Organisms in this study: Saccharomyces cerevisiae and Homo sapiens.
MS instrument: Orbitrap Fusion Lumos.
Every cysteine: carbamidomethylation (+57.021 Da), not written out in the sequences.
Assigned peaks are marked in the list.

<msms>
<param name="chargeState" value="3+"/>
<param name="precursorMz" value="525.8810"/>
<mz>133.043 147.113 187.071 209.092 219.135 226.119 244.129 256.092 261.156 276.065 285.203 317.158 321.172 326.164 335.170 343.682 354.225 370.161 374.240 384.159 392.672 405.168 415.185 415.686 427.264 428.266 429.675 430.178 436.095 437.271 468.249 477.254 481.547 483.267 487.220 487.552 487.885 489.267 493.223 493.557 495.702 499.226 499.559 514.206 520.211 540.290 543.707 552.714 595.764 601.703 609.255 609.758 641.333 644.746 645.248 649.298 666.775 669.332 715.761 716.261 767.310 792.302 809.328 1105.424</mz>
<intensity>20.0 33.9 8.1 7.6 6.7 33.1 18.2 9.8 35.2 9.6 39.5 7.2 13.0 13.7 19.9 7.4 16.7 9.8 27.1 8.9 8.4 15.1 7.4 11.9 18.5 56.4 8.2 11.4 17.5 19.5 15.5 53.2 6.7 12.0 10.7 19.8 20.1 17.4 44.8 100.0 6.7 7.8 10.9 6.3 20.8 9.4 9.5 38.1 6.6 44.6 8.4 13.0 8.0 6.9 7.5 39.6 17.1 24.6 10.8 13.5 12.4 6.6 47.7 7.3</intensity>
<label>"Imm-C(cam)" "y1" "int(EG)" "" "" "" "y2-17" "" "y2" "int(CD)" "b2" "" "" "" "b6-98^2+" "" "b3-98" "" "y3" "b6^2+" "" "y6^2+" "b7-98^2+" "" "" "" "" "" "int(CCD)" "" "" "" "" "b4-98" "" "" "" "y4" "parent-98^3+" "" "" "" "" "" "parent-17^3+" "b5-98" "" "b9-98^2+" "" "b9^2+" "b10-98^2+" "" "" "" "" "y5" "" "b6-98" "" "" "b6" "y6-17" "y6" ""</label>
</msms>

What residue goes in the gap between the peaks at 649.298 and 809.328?
Taking the difference yields 160.030, in agreement with cysteine (C) with carbamidomethylation, residue mass 160.031.

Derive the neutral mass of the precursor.
With 1.00728 as the proton mass, (m/z − 1.00728) × 3 = 1574.621 Da.

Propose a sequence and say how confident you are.
RKS(+79.97)EGECCDLNK - firm

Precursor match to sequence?
Error -0.4 ppm vs. calculated m/z 525.8812.

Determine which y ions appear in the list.
y1, y2, y3, y4, y5 and y6.

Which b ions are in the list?
b2, b6 and b9.

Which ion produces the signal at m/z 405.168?
Ion y6^2+ is the peak at m/z 405.168: the last 6 residues (CCDLNK), charge 2+.